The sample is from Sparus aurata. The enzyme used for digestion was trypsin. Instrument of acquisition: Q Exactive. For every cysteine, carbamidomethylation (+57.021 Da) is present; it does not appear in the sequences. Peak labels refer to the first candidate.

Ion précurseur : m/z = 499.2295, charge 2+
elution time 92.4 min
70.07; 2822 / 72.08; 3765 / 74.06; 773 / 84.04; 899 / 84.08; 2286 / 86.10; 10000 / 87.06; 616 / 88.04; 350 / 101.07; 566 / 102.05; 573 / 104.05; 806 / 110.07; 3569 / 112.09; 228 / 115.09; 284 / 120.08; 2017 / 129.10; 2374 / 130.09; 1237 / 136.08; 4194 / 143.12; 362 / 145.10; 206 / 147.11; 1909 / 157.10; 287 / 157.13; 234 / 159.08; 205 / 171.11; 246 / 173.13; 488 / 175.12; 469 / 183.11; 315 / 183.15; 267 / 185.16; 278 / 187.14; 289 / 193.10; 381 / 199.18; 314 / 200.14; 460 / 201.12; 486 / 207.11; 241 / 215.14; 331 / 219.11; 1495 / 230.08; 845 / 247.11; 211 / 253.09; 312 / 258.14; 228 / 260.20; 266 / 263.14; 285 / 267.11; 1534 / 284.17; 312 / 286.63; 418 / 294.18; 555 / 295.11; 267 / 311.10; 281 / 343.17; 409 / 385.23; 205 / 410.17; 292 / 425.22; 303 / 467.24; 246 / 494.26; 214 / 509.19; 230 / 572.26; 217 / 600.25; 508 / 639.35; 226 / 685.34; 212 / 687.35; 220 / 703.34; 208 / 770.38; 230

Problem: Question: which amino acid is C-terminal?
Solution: K (lysine).

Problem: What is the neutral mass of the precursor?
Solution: 996.444 Da, obtained as 2 × (m/z − 1.00728).

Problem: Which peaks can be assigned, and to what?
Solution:
mz,ion
147.11,y(1)
294.18,y(2)
425.22,y(3)
687.35,y(5)
311.10,b(2)
410.17,b(3)
129.10,y(1)-H2O
130.09,y(1)-NH3
770.38,y(6)-CH4SO
247.11,b(2)-CH4SO
72.08,imm(V)
84.08,imm(K-NH3)
104.05,imm(M)
120.08,imm(F)
136.08,imm(Y)

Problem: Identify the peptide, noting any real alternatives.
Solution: YM(ox)VYMFK (fairly high)

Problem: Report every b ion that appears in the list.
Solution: b2 and b3.